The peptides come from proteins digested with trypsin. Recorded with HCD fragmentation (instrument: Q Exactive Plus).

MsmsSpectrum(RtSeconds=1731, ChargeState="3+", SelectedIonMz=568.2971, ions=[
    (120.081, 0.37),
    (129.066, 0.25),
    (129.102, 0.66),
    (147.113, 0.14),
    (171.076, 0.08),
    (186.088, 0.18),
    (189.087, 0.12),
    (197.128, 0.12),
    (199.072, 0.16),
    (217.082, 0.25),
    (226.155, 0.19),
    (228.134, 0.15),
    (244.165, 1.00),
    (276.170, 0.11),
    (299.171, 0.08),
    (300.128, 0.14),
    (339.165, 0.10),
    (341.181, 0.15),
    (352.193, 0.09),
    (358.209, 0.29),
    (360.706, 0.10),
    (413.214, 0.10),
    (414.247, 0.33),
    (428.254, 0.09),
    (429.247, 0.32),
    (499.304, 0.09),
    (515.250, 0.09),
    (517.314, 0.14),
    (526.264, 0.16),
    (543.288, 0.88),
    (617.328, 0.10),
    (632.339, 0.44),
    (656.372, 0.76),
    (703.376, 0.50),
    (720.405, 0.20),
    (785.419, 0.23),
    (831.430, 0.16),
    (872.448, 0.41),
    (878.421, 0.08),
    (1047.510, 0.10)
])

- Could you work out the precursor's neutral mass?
  With 1.00728 as the proton mass, (m/z − 1.00728) × 3 = 1701.869 Da.

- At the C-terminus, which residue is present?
  K = lysine.

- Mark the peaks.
  y1 +K (147.113); y2 +P (244.165); y3 +N (358.209); y4 +A (429.247); y5 +N (543.288); y6 +I (656.372); y7 +E (785.419); y8 +S (872.448); b2 +AG (129.066); b5 +FKL (517.314); b6 +D (632.339); b7 +A (703.376); b7²⁺ (352.193); b8 +Q (831.430); b10 +SE (1047.510); y1-H2O (129.102); y2-H2O (226.155); y3-NH3 (341.181); y5-NH3 (526.264); b5-H2O (499.304); b10-H2O²⁺ (515.250); int. NA (186.088); int. SE-CO (189.087); int. SE-H2O (199.072); int. SE (217.082); int. IN (228.134); int. FK (276.170); int. INA (299.171); int. NAN (300.128); int. INAN (413.214); Imm-F (120.081)

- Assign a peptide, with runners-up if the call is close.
  AGFKLDAQSEINANPK
Confidence: very strong

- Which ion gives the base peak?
  The ion y2 accounts for m/z 244.165: the last 2 residues (PK), charge 1+.

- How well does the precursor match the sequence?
  +0.5 ppm, based on a calculated m/z of 568.2968.

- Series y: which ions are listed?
  y1, y2, y3, y4, y5, y6, y7 and y8.